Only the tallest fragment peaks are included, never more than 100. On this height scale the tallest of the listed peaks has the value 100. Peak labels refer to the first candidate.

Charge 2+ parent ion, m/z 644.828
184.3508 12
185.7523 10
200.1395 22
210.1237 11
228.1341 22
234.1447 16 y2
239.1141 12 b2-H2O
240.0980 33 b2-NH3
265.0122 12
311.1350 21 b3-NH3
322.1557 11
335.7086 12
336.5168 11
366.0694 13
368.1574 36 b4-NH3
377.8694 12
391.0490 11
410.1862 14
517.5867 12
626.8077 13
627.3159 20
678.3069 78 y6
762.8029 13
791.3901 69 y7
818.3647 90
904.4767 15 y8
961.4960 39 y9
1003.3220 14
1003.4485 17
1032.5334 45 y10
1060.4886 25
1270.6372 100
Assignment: QQAGLISNNESK (0.99)
Mods: none; Share of listed intensity explained: 43%; Backbone bonds with an ion: 6 of 11; Taxon: Saccharomyces cerevisiae; Observed mass: 1287.641 Da

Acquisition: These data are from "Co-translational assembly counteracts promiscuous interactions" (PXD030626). Material from Saccharomyces cerevisiae was analysed. Sample conditions: material: affinity pull-down eluate. The proteins underwent trypsin digestion. Acquisition was done on Orbitrap Fusion Lumos. Fragment peaks have been charge-reduced to 1+ wherever their charge could be determined.